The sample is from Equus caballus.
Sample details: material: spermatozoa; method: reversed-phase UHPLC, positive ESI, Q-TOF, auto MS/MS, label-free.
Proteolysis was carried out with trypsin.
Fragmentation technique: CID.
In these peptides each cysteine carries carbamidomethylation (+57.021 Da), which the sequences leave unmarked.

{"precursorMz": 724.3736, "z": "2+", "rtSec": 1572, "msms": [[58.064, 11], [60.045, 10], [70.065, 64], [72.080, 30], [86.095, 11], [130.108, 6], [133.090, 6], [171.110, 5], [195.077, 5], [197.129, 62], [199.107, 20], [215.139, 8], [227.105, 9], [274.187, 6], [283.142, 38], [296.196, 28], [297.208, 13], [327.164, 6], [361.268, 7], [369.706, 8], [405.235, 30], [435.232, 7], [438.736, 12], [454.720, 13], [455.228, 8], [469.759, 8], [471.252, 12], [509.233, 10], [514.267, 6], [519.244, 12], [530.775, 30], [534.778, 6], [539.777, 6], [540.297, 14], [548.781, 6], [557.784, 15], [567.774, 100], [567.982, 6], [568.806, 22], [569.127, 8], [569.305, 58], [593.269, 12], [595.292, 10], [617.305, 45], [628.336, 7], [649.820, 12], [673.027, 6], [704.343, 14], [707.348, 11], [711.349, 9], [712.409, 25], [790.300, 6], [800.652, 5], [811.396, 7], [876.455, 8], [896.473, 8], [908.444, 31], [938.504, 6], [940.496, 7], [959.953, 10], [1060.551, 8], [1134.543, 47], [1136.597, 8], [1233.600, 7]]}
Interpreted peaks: {"274.187": "y2", "405.235": "y3", "811.396": "y6", "908.444": "y7", "454.720": "y7(2+)", "519.244": "y8(2+)", "1134.543": "y9", "567.774": "y9(2+)", "1233.600": "y10", "617.305": "y10(2+)", "215.139": "b2", "540.297": "b5", "197.129": "b2-18", "296.196": "b3-18", "70.065": "immonium P", "72.080": "immonium V", "86.095": "immonium L/I"}
Rank 1: ITVPEPFQMMVR
Reliability: high, 99%
Other candidates: nothing close
Chemical formula: C65H106N16O17S2
Calculated mass: 1446.7363 Da
Precursor error: -2.5 ppm
Backbone bonds with an ion: 7 of 11
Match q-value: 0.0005
Measured neutral mass: 1446.733 Da
Residues whose order the peaks leave open: I1-T2, F7-M9, V11-R12